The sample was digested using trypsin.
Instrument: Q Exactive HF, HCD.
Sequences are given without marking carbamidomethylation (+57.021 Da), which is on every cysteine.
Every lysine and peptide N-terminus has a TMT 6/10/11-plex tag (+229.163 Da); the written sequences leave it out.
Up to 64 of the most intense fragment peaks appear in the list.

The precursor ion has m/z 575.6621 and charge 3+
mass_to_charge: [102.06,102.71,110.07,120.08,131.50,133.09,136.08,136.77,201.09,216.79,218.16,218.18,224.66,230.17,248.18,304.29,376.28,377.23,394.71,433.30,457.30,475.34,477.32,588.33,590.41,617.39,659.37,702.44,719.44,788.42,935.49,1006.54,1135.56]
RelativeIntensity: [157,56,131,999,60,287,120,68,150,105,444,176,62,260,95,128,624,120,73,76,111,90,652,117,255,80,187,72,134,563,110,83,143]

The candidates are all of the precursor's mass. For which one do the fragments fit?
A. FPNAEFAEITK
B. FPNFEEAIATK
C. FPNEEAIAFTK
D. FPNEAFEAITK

A, namely FPNAEFAEITK.

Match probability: 0.99
What each peak is: {"immonium E": 102.06, "immonium F": 120.08, "AE internal": 201.09, "cleaved tag": 230.17, "y1": 376.28, "b1": 377.23, "y2": 477.32, "b3": 588.33, "y3": 590.41, "b4": 659.37, "y4": 719.44, "b5": 788.42, "b6": 935.49, "b7": 1006.54, "b8": 1135.56}